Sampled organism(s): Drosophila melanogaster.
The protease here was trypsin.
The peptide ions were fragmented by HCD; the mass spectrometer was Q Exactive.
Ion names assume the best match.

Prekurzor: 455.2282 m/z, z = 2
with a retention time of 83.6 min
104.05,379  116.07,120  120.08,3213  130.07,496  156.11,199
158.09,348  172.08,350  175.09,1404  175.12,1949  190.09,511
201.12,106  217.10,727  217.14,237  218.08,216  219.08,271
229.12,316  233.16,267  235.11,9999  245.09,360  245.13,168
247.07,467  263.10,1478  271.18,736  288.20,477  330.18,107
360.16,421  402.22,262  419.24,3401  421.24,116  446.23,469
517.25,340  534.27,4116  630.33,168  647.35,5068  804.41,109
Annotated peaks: 175.12 -> y(1), 288.20 -> y(2), 419.24 -> y(3), 534.27 -> y(4), 647.35 -> y(5), 263.10 -> b(2), 158.09 -> y(1)-NH3, 271.18 -> y(2)-NH3, 402.22 -> y(3)-NH3, 517.25 -> y(4)-NH3, 630.33 -> y(5)-NH3, 245.09 -> b(2)-H2O, 235.11 -> a(2), 446.23 -> p-H2O++, 201.12 -> LD-CO internal, 217.14 -> ML-CO internal, 219.08 -> DM-CO internal, 229.12 -> LD internal, 245.13 -> ML internal, 247.07 -> DM internal, 360.16 -> LDM internal, 104.05 -> immonium M, 120.08 -> immonium F
Best match: DFLDMLR (very high)
Chemical formula: C40H64N10O12S; Monoisotopic mass: 908.4426 Da; Precursor error: -0.8 ppm; Neutral mass: 908.442 Da; Order not fixed by the main ion series: D1-F2